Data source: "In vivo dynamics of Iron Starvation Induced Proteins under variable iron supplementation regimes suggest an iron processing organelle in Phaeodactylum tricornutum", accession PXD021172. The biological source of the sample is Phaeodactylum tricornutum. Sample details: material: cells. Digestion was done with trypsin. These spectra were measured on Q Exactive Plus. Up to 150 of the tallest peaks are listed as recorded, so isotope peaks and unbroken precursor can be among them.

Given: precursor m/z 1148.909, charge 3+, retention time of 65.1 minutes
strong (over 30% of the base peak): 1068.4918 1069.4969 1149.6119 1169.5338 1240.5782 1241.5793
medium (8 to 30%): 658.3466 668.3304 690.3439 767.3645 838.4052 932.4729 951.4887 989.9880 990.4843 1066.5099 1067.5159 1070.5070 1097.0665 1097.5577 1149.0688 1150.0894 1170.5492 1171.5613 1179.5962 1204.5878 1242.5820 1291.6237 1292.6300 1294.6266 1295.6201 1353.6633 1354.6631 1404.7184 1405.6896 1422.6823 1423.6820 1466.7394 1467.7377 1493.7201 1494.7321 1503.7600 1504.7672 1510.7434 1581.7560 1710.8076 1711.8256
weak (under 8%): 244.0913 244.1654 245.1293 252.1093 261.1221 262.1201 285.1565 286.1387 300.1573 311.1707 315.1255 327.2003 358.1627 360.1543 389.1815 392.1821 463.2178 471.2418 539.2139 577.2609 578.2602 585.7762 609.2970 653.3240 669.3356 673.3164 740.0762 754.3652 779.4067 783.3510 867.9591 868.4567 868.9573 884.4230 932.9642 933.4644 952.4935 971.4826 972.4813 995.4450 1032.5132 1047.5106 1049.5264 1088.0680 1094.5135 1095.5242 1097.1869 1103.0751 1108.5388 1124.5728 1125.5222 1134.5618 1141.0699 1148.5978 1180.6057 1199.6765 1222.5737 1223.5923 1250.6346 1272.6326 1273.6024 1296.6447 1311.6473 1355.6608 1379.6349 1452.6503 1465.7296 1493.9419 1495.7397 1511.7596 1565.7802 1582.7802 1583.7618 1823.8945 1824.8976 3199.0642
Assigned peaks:
mz,ion
668.3304,y(6)
783.3510,y(7) +D
392.1821,y(7)²⁺
884.4230,y(8) +T
1068.4918,y(10) +PS
1169.5338,y(11) +T
1240.5782,y(12) +A
1353.6633,y(13) +L
1466.7394,y(14) +L
1581.7560,y(15) +D
1710.8076,y(16) +E
1823.8945,y(17) +I
653.3240,b(6)
767.3645,b(7) +N
838.4052,b(8) +A
951.4887,b(9) +I
1066.5099,b(10) +D
1179.5962,b(11) +L
1294.6266,b(12) +D
1422.6823,b(13) +Q
1493.7201,b(14) +A
867.9591,b(16)²⁺ +KI
932.4729,b(17)²⁺ +E
989.9880,b(18)²⁺ +D
1103.0751,b(20)²⁺ +LL
1222.5737,y(12)-H2O
1124.5728,y(21)-H2O²⁺
1272.6326,b(24)-NH3²⁺
1465.7296,a(14)
244.0913,internal-DQ
252.1093,internal-HN
286.1387,internal-TPS
358.1627,internal-IED
471.2418,internal-IEDL
669.3356,y(6) isotope
868.4567,b(16)²⁺ isotope
868.9573,b(16)²⁺ 2nd isotope
952.4935,b(9) isotope
990.4843,b(18)²⁺ isotope
1067.5159,b(10) isotope
1069.4969,y(10) isotope
1070.5070,y(10) 2nd isotope
1180.6057,b(11) isotope
1241.5793,y(12) isotope
1242.5820,y(12) 2nd isotope
1295.6201,b(12) isotope
1354.6631,y(13) isotope
1355.6608,y(13) 2nd isotope
1423.6820,b(13) isotope
1467.7377,y(14) isotope
1494.7321,b(14) isotope
1495.7397,b(14) 2nd isotope
1711.8256,y(16) isotope
1824.8976,y(17) isotope
Suggested sequence: TVVTDHNAIDLDQAKIEDLLATPSTDTFSSAR - near certain
Cleavages seen: 20 of 31
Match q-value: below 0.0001
Source protein: Iron starvation induced protein (ISIP2A, B7FYL2)
Protein positions: 37-68
Precursor neutral mass: 3443.705 Da
Order taken from the database: T1-H6, P23-S24, T27-R32